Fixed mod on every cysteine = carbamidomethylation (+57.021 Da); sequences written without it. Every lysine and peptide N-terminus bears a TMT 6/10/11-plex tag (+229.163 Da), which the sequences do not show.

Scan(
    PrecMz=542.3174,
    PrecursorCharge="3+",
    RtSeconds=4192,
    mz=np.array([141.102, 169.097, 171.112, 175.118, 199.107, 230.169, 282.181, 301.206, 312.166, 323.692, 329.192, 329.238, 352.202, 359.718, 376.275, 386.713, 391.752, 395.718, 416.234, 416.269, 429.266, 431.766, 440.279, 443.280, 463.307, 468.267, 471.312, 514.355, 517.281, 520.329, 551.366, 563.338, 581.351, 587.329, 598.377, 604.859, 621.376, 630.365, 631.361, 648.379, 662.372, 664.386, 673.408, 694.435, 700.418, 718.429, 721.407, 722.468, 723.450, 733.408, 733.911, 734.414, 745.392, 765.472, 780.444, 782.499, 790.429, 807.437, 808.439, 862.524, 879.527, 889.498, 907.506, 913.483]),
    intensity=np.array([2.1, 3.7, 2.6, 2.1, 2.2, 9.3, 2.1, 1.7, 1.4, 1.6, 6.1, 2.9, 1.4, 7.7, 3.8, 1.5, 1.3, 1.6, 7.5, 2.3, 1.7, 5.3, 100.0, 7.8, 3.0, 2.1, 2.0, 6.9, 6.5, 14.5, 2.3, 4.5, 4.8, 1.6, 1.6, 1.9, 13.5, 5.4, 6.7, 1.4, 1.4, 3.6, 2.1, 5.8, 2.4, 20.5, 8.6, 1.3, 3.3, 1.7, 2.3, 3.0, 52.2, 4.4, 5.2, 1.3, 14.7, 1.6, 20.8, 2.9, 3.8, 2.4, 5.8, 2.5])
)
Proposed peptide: VSFTGSVPTGSK
Certainty: firm, 99%
PTMs: only the fixed ones
Formula: C67[13C]8H123N15[15N]2O22
Monoisotopic mass: 1623.9238 Da
Precursor error: +4.1 ppm
Share of listed intensity explained: 34%
Cleavages seen: 11 of 11
Observed mass: 1623.930 Da
Stretches of unproven order: none
Peak identities: 230.169 (whole tag); 329.238 (b1); 359.718 (y5^2); 376.275 (y1); 416.269 (b2); 463.307 (y2); 520.329 (y3); 563.338 (b3); 621.376 (y4); 664.386 (b4); 700.418 (y5-H2O); 718.429 (y5); 721.407 (b5); 780.444 (a6); 790.429 (b6-H2O); 808.439 (b6); 889.498 (b7-H2O); 907.506 (b7)
Probably co-isolated: ADTLDPALLRPGR [z=3] - 175.118 (y1); 329.192 (y3); 416.234 (b2); 517.281 (b3); 598.377 (y5); 630.365 (b4); 745.392 (b5); 782.499 (y7); 913.483 (b7)

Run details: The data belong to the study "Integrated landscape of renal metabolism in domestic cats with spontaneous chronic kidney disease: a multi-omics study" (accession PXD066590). Derived from Felis catus. Sample details: material: kidney medulla. Peptides were produced with trypsin as the protease. Instrument = Orbitrap Fusion Lumos.